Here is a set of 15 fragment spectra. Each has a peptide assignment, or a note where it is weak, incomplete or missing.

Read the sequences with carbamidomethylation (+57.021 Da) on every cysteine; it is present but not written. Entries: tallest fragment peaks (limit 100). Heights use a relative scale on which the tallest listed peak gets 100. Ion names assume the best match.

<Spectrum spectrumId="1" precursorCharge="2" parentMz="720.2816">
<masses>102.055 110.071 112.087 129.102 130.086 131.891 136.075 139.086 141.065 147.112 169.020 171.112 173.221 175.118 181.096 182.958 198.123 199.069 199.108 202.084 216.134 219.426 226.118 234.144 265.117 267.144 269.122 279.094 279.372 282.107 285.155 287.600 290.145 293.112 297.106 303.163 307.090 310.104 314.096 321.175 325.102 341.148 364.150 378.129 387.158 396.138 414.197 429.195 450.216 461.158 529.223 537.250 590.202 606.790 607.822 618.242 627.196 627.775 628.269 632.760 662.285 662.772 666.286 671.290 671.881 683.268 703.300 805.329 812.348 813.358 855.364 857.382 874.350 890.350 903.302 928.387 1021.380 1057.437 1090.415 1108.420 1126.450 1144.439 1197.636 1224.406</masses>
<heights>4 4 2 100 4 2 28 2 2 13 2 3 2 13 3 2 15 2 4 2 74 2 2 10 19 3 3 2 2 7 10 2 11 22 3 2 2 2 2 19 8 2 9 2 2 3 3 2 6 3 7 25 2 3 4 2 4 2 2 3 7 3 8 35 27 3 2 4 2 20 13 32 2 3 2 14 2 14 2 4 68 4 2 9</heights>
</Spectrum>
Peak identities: 102.055: E immonium, 129.102: y1-18, 130.086: y1-17, 147.112: y1, 198.123: b2-18, 199.108: b2-17, 216.134: b2, 234.144: y2, 285.155: b3-98, 303.163: y3-18, 321.175: y3, 364.150: internal FES, 414.197: b4-98, 450.216: y4, 529.223: y9(2+), 537.250: y5, 627.196: b5, 627.775: y11-98(2+), 628.269: y11-98(2+) M+1, 666.286: y6, 671.290: p-98(2+), 805.329: b7-98, 813.358: y7, 903.302: b7, 928.387: y8, 1057.437: y9, 1126.450: y10-98, 1224.406: y10
Top candidate: SKS[+79.9663]EDFESESSK
Confidence: 0.95
Alternative assignments: n/a
Calculated monoisotopic mass: 1438.5501 Da
Precursor mass error: -1.0 ppm
Bond coverage: 10 of 11

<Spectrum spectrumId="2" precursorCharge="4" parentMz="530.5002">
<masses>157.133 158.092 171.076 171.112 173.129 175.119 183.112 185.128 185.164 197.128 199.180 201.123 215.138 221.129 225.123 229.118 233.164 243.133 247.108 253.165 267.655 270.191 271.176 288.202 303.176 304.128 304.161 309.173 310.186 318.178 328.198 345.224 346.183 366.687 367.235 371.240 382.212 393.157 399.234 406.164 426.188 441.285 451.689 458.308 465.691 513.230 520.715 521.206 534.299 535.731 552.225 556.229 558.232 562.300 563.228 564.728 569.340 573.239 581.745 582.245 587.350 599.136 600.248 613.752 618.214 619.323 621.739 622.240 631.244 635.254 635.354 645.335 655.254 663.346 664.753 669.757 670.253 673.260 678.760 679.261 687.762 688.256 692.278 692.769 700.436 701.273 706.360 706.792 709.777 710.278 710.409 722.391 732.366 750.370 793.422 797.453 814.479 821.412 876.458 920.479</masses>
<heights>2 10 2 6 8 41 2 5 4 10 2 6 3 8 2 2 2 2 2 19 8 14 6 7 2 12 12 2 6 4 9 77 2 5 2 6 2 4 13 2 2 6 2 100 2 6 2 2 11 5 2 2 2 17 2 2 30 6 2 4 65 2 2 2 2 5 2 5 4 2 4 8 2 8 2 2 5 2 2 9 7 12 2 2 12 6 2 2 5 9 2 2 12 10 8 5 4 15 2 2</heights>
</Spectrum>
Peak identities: -
Top candidate: no reliable match

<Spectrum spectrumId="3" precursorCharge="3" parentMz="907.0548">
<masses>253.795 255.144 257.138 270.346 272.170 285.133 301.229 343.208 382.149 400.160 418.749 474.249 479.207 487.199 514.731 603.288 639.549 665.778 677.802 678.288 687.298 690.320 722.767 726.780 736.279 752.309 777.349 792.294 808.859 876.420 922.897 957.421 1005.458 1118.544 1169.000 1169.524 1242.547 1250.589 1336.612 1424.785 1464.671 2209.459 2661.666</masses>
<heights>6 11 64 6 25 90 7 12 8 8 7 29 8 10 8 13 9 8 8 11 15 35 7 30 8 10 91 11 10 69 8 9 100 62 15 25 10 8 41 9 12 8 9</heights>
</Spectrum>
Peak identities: 255.144: y2-17, 257.138: a2, 272.170: y2, 285.133: b2, 343.208: y3, 382.149: b3-18, 400.160: b3, 474.249: y4, 479.207: b9-98(2+), 514.731: b10-98(2+), 603.288: y5, 690.320: y6, 726.780: b14-18(2+), 752.309: b15-98(2+), 777.349: y7, 792.294: b15-18(2+), 808.859: b16-98(2+), 876.420: y8, 922.897: b18-98(2+), 957.421: b9-98, 1005.458: y9, 1118.544: y10, 1242.547: y24-98(2+), 1336.612: y12, 1464.671: y14
Top candidate: HFDSTGRS[+79.9663]SAEGASMIEVSSEMAPR
Confidence: 0.30
Alternative assignments: HFDSTGRSS[+79.9663]AEGASMIEVSSEMAPR 0.30; HFDS[+79.9663]TGRSSAEGASMIEVSSEMAPR 0.15; HFDST[+79.9663]GRSSAEGASMIEVSSEMAPR 0.15
Localization is not certain.

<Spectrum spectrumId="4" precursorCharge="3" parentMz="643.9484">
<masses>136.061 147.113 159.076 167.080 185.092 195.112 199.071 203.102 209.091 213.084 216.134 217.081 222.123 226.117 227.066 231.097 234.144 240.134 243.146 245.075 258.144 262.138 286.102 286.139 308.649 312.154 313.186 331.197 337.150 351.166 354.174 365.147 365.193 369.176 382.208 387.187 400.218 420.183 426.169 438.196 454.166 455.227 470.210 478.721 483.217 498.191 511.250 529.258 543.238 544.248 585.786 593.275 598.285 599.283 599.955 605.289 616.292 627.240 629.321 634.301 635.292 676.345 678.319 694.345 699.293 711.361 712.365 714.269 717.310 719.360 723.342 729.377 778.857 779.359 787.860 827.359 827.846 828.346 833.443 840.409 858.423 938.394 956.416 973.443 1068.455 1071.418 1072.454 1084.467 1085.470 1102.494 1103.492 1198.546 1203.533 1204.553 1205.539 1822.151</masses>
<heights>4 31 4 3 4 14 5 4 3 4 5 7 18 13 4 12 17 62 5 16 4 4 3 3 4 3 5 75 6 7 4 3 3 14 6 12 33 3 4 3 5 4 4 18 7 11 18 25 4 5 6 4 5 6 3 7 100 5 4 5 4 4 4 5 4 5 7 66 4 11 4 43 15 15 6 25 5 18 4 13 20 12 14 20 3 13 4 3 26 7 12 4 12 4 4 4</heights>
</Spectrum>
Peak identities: 147.113: y1, 185.092: b3-18(2+), 199.071: internal SE-18, 203.102: internal TE-28, 213.084: internal TE-18, 216.134: y2-18, 217.081: internal SE, 227.066: internal ED-18, 231.097: internal TE, 234.144: y2, 240.134: b2-18, 243.146: internal NK, 245.075: internal ED, 258.144: b2, 308.649: y6-98(2+), 313.186: y3-18, 331.197: y3, 365.193: y7-98(2+), 369.176: b3-18, 387.187: b3, 400.218: y4-98, 483.217: b4-18, 498.191: y4, 529.258: y5-98, 543.238: b9-18(2+), 616.292: y6-98, 627.240: y5, 629.321: b5, 712.365: b6-18, 714.269: y6, 723.342: y13-98(2+), 729.377: y7-98, 787.860: y14-98(2+), 827.359: y7, 827.846: y14-18(2+), 828.346: y14-17(2+), 858.423: y8-98, 938.394: y8-18, 956.416: y8, 973.443: y9-98, 1071.418: y9, 1085.470: b9-18, 1102.494: y10-98, 1103.492: b9, 1198.546: b10-18, 1203.533: y11-98, 1204.553: y11-98 M+1, 1205.539: y11-98 M+2
Top candidate: EKENKTEDELSES[+79.9663]PSK
Confidence: 0.99
Alternative assignments: n/a
Calculated monoisotopic mass: 1928.8252 Da
Precursor mass error: -1.0 ppm
Bond coverage: 12 of 15
Protein match: E3 ubiquitin-protein ligase UHRF1 (uhrf1, F6UA42)

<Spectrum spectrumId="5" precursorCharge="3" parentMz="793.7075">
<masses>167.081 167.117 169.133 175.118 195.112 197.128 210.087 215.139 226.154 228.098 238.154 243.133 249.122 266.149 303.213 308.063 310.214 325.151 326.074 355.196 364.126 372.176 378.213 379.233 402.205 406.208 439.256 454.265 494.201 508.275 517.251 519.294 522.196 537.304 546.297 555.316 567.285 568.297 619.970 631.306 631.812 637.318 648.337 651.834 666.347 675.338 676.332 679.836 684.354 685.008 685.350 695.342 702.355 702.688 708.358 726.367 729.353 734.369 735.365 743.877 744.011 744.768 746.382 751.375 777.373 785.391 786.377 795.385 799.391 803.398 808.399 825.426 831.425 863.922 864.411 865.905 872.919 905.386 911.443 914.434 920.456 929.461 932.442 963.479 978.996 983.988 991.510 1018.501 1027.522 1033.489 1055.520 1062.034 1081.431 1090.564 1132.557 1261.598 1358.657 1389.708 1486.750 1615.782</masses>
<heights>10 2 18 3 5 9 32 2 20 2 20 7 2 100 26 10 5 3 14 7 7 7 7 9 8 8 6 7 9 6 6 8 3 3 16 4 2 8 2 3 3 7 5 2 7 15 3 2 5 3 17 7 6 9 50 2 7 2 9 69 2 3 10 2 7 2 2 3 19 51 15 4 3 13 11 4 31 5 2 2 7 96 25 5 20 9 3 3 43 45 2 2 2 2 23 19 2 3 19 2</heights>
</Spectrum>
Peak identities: 169.133: internal PV-28, 197.128: internal PV, 215.139: internal LE-28, 226.154: internal PK, 228.098: b3-98, 243.133: internal LE, 303.213: y2, 308.063: b3-18, 310.214: internal PVL, 325.151: b4-98, 326.074: b3, 355.196: internal EPK, 364.126: internal S[+79.9663]PV, 372.176: internal LEE, 402.205: y7(2+), 439.256: internal PVLE, 454.265: internal PKEV, 494.201: a5, 517.251: y9(2+), 522.196: b5, 537.304: b6-98, 546.297: y4, 555.316: internal PKEVT, 568.297: internal PVLEE, 631.306: y11(2+), 631.812: y11(2+) M+1, 666.347: b7-98, 675.338: y5, 676.332: y5 M+1, 684.354: internal PKEVTE, 685.350: y18(3+), 729.353: y6-17, 735.365: y13-17(2+), 743.877: y13(2+), 746.382: y6, 785.391: y7-18, 786.377: y7-17, 795.385: b8-98, 799.391: y14-18(2+), 803.398: y7, 808.399: y14(2+), 863.922: y15-18(2+), 864.411: y15-17(2+), 872.919: y15(2+), 914.434: y8-18, 920.456: y16-18(2+), 929.461: y16(2+), 932.442: y8, 978.996: y17(2+), 1027.522: y18(2+), 1033.489: y9, 1062.034: y19-98(2+), 1132.557: y10, 1261.598: y11, 1486.750: y13, 1615.782: y14
Top candidate: GTS[+79.9663]PVLEEPKEVTEGAEQDRK
Confidence: 0.95
Alternative assignments: n/a
Calculated monoisotopic mass: 2378.1003 Da
Precursor mass error: +0.2 ppm
Bond coverage: 15 of 20

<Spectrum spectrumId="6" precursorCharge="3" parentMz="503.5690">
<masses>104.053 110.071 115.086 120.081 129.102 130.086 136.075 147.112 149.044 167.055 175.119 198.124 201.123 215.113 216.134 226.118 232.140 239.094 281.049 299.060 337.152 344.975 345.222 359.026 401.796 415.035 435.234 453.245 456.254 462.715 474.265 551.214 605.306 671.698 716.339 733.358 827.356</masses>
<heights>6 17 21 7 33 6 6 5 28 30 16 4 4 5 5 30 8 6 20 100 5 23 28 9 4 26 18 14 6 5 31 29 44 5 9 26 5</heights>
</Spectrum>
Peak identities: 104.053: M immonium, 175.119: y1, 198.124: b2-18, 215.113: y2-17, 216.134: b2, 232.140: y2, 345.222: y3, 453.245: b5-98, 456.254: y4-18, 474.265: y4, 605.306: y5, 716.339: y6-17, 733.358: y6
Top candidate: KSS[+79.9663]PAPQQMELGR
Confidence: 0.95
Alternative assignments: n/a
Calculated monoisotopic mass: 1507.6854 Da
Precursor mass error: -0.2 ppm
Bond coverage: 7 of 12

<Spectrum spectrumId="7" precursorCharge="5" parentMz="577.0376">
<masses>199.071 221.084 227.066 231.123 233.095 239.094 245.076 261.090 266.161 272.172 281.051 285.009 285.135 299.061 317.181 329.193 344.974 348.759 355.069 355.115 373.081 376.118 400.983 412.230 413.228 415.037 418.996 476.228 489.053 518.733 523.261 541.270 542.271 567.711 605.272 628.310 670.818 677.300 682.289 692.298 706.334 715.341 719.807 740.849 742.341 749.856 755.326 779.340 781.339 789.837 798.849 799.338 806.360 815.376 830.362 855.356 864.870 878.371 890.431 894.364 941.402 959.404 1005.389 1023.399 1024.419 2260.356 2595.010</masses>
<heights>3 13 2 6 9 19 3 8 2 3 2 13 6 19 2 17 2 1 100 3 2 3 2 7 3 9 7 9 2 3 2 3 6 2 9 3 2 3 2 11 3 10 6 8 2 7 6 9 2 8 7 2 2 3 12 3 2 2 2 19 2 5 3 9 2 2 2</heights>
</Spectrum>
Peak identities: 266.161: b2, 272.172: y2, 329.193: y3, 376.118: internal MED, 412.230: y4-64, 413.228: b3, 476.228: y4, 541.270: y5-64, 542.271: b4, 605.272: y5, 628.310: y6-64, 670.818: b13-98(2+), 682.289: b12-18(2+), 692.298: y6, 706.334: b14-98(2+), 715.341: y7-64, 719.807: b13(2+), 749.856: b15-98(2+), 755.326: b14(2+), 779.340: y7, 789.837: b15-18(2+), 798.849: b15(2+), 799.338: b15(2+) M+1, 815.376: b16-98(2+), 830.362: y8-64, 855.356: b16-18(2+), 894.364: y8, 959.404: y9-64, 1005.389: y9-18, 1023.399: y9, 1024.419: y9 M+1
Top candidate: KHFESTGRAS[+79.9663]AEGASMMEDSSEM[+15.9949]GPR
Confidence: 0.55
Alternative assignments: KHFES[+79.9663]TGRASAEGASMMEDSSEM[+15.9949]GPR 0.35; KHFEST[+79.9663]GRASAEGASMMEDSSEM[+15.9949]GPR 0.10
Localization is not certain.

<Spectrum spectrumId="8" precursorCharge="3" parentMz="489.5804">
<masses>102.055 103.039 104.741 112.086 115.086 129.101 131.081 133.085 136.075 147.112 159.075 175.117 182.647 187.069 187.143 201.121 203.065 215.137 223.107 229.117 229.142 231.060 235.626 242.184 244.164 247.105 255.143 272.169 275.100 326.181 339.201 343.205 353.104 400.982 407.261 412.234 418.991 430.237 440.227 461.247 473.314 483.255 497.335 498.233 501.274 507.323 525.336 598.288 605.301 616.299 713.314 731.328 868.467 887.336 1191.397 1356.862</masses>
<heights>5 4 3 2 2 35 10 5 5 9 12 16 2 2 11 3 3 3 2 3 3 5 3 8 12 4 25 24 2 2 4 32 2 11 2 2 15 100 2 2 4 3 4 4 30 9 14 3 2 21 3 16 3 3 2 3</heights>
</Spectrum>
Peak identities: 112.086: R-17 immonium, 131.081: internal AS-28, 159.075: internal AS, 175.117: y1, 187.069: internal DA, 187.143: internal IT-28, 201.121: internal LD-28, 203.065: internal DD-28, 215.137: internal IT, 229.117: internal LD, 231.060: internal DD, 242.184: b2, 255.143: y2-17, 272.169: y2, 326.181: y3-17, 343.205: y3, 430.237: y4, 501.274: y5, 525.336: b5-98, 605.301: b5-18, 616.299: y6, 713.314: y7-18, 731.328: y7, 868.467: b8-98
Top candidate: LKS[+79.9663]ITLDDASAPR
Confidence: 0.80
Alternative assignments: LKSIT[+79.9663]LDDASAPR 0.20
Localization is not certain.

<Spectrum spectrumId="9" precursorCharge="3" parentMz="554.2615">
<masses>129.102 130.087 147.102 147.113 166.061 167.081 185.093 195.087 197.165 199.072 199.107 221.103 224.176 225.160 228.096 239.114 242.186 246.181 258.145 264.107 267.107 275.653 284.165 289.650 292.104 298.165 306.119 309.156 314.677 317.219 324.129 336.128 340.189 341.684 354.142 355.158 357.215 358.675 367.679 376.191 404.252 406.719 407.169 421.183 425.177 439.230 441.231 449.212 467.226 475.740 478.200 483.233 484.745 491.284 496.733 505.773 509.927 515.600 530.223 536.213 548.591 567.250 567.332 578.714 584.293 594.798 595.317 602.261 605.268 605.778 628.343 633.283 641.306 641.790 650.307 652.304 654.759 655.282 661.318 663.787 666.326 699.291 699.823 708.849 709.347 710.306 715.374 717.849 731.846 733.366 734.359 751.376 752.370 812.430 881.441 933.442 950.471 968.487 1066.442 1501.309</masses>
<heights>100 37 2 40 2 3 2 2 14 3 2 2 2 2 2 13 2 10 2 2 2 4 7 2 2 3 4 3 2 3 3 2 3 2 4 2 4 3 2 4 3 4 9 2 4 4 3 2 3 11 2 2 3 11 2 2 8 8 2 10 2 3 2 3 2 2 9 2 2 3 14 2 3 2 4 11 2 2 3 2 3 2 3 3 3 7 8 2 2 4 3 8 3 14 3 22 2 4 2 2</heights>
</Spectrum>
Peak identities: 129.102: y1-18, 130.087: y1-17, 147.113: y1, 224.176: b2-18, 225.160: b2-17, 242.186: b2, 246.181: y2, 258.145: internal SAV, 289.650: b5-17(2+), 298.165: b5(2+), 314.677: y6(2+), 317.219: y3, 336.128: internal DTH-18, 340.189: b3-17, 341.684: b6(2+), 354.142: internal DTH, 357.215: b3, 376.191: b7-98(2+), 404.252: y4, 406.719: y8(2+), 425.177: b7(2+), 441.231: b4-17, 467.226: internal IDTH, 484.745: y10-98(2+), 491.284: y5, 548.591: p-17(3+), 567.250: internal PSHSSA, 567.332: a5, 595.317: b5, 602.261: y11(2+), 628.343: y6, 661.318: y13-98(2+), 663.787: b12-18(2+), 699.291: b13-18(2+), 708.849: b14-98(2+), 709.347: b14-98(2+) M+1, 710.306: y13(2+), 715.374: y7, 717.849: y14-98(2+), 751.376: b7-98, 752.370: b7-98 M+1, 812.430: y8, 881.441: y9-98, 968.487: y10-98, 1066.442: y10
Top candidate: KIDTHSS[+79.9663]PSHSSAVK
Confidence: 0.95
Alternative assignments: n/a
Calculated monoisotopic mass: 1659.7618 Da
Precursor mass error: +0.5 ppm
Bond coverage: 13 of 14

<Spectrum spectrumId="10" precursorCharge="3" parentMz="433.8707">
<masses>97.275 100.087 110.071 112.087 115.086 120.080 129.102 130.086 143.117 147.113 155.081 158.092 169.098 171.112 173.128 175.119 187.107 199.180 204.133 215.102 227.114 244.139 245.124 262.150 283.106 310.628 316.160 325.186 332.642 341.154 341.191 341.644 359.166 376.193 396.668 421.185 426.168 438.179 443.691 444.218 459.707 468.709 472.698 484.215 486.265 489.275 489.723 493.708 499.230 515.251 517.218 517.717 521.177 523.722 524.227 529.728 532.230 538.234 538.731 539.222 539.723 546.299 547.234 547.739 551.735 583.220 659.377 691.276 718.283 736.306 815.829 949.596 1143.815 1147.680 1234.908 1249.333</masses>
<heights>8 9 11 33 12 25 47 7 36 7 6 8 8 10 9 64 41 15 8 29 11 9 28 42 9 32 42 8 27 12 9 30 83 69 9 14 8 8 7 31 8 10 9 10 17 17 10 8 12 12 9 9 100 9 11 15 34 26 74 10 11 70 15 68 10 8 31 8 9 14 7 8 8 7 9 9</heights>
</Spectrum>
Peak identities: 112.087: R-17 immonium, 158.092: y1-17, 175.119: y1, 244.139: y2-18, 245.124: y2-17, 262.150: y2, 359.166: y3-17, 376.193: y3, 484.215: b5-98, 489.275: y4
Top candidate: [+42.0106]-Q[+0.9840]T[+79.9663]AASTKLNSR
Confidence: 0.50
Alternative assignments: Q[+0.9840]T[+79.9663]AASTK[+42.0106]LNSR 0.20; [+42.0106]-Q[+0.9840]TAAS[+79.9663]TKLNSR 0.15; [+42.0106]-Q[+0.9840]TAAST[+79.9663]KLNSR 0.10
Localization is not certain.

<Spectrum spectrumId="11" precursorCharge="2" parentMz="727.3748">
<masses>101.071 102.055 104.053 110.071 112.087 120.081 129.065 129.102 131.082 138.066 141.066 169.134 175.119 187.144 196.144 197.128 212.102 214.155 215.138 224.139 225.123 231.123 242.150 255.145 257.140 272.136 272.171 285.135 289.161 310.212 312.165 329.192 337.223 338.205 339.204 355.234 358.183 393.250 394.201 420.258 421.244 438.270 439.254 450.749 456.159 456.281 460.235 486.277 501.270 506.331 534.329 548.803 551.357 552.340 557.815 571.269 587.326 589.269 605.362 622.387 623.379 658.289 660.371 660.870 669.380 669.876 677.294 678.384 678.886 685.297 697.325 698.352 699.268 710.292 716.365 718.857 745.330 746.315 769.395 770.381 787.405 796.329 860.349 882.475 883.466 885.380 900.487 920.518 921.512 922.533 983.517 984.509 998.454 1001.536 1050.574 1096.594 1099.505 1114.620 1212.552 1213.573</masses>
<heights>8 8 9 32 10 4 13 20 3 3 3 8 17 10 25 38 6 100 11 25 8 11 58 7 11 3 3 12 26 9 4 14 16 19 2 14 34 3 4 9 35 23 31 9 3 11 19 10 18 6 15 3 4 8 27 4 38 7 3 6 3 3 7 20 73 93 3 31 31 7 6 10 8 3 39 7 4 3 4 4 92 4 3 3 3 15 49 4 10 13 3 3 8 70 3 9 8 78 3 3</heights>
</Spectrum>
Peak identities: 101.071: a1, 102.055: E immonium, 112.087: R-17 immonium, 175.119: y1, 187.144: internal LT-28, 197.128: internal LT-18, 214.155: a2, 215.138: internal LT, 224.139: b2-18, 225.123: b2-17, 242.150: b2, 272.136: y2-17, 289.161: y2, 337.223: b3-18, 338.205: b3-17, 339.204: b3-17 M+1, 355.234: b3, 358.183: y3-98, 394.201: y7-98(2+), 438.270: b4-18, 439.254: b4-17, 450.749: y8-98(2+), 456.159: y3, 456.281: b4, 486.277: y4-98, 501.270: y9-98(2+), 551.357: b5-18, 552.340: b5-17, 557.815: y10-98(2+), 587.326: y5-98, 622.387: b6-18, 623.379: b6-17, 678.384: p-98(2+), 678.886: p-98(2+) M+1, 685.297: y5, 716.365: y6-98, 718.857: p-17(2+), 787.405: y7-98, 796.329: y6-18, 885.380: y7, 900.487: y8-98, 998.454: y8, 1001.536: y9-98, 1099.505: y9, 1114.620: y10-98
Top candidate: QILTLAETKS[+79.9663]NR
Confidence: 0.99
Alternative assignments: n/a
Calculated monoisotopic mass: 1452.7338 Da
Precursor mass error: +0.9 ppm
Bond coverage: 8 of 11

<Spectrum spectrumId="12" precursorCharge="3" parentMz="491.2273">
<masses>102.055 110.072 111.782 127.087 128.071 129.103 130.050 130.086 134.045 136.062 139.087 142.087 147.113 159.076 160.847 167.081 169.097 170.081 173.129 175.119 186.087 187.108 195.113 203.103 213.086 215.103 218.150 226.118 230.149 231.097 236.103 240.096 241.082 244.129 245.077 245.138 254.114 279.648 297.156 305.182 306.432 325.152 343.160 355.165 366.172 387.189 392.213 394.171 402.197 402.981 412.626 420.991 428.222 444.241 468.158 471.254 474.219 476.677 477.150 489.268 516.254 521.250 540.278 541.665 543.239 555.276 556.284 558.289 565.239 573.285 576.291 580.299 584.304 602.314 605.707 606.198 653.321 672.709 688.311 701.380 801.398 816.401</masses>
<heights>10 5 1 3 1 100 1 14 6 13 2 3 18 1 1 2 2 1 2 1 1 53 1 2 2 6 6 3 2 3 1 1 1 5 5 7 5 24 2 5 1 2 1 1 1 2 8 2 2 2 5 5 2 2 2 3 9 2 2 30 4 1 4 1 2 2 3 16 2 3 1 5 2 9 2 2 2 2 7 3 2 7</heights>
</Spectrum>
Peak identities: 102.055: E immonium, 129.103: y1-18, 130.086: y1-17, 147.113: y1, 159.076: internal SA, 187.108: a2, 203.103: internal TE-28, 213.086: internal TE-18, 215.103: b2, 218.150: y2, 230.149: internal KT, 231.097: internal TE, 244.129: internal DK, 245.077: internal ED, 245.138: y5(2+), 279.648: y6-98(2+), 305.182: y3, 343.160: internal PSSA, 392.213: y4, 444.241: b4, 471.254: y5-18, 474.219: internal KTED, 489.268: y5, 516.254: y10-98(2+), 555.276: b5-18, 558.289: y6-98, 565.239: y10(2+), 573.285: b5, 580.299: y11-98(2+), 688.311: b6, 801.398: y8-98, 816.401: b7
Top candidate: DVKTEDKS[+79.9663]PSSAK
Confidence: 0.99
Alternative assignments: n/a
Calculated monoisotopic mass: 1470.6603 Da
Precursor mass error: -0.2 ppm
Bond coverage: 11 of 12

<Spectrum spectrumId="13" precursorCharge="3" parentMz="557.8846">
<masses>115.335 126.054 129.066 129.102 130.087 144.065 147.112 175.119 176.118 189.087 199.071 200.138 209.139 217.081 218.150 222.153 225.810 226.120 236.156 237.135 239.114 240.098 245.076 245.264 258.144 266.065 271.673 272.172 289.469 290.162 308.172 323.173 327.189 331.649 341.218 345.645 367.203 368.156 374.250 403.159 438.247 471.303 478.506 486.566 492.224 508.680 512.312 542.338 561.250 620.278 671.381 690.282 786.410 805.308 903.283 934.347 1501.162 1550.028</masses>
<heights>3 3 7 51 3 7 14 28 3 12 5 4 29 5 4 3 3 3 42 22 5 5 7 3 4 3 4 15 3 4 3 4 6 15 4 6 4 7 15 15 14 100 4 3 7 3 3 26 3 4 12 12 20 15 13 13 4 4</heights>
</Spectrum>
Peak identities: 175.119: y1, 200.138: internal AK, 209.139: a2, 217.081: internal ED-28, 236.156: y4(2+), 237.135: b2, 245.076: internal ED, 271.673: y5(2+), 290.162: b3-18, 308.172: b3, 327.189: y6-18(2+), 374.250: y3, 471.303: y4, 492.224: b5-98, 542.338: y5, 671.381: y6, 786.410: y7, 903.283: b8-98
Top candidate: HVAS[+79.9663]DS[+79.9663]EDEAPAKR
Confidence: 0.99
Alternative assignments: n/a
Calculated monoisotopic mass: 1670.6339 Da
Precursor mass error: -1.1 ppm
Bond coverage: 8 of 13
Protein match: Protein IWS1 homolog (iws1, Q505H7)

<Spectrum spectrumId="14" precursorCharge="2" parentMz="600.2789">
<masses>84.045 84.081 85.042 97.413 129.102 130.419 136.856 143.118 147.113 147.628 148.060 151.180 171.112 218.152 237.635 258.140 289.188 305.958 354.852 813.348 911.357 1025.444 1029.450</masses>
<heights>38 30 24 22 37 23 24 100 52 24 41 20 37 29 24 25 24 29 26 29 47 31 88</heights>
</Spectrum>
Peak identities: -
Top candidate: no confident match

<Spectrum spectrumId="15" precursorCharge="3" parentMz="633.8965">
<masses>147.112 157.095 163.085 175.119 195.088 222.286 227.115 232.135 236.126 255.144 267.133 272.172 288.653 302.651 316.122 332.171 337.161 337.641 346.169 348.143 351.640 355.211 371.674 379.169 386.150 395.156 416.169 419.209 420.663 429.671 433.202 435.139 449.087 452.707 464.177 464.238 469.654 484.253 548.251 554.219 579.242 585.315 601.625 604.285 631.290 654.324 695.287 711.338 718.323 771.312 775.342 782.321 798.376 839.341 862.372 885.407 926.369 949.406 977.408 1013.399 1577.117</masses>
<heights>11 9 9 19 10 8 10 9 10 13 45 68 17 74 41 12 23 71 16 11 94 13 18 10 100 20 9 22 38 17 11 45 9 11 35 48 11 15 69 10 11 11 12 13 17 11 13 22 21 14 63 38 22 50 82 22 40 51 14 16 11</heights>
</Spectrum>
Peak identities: 175.119: y1, 255.144: y2-17, 272.172: y2, 316.122: b5-98(2+), 348.143: y5(2+), 351.640: b6-98(2+), 355.211: y3-64, 395.156: b7-98(2+), 419.209: y3, 435.139: b7-18(2+), 464.238: b4-98, 484.253: y4-64, 548.251: y4, 554.219: b11-98(2+), 631.290: y5-64, 695.287: y5, 718.323: y6-64, 775.342: y7-64, 782.321: y6, 839.341: y7, 862.372: y8-64, 926.369: y8, 949.406: y9-64, 1013.399: y9
Top candidate: S[+79.9663]RTHS[+79.9663]ASSSGSM[+15.9949]EM[+15.9949]PR
Confidence: 0.50
Alternative assignments: SRT[+79.9663]HS[+79.9663]ASSSGSM[+15.9949]EM[+15.9949]PR 0.45
Localization is not certain.
Protein match: Protein NDRG3 (ndrg3, Q6DFS4)

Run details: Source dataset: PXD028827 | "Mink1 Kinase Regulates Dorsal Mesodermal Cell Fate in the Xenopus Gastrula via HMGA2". organism=Xenopus tropicalis. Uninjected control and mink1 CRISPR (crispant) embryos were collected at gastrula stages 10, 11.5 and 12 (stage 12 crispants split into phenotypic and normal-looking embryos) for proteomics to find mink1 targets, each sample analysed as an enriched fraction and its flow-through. Data acquired on LTQ Orbitrap Elite.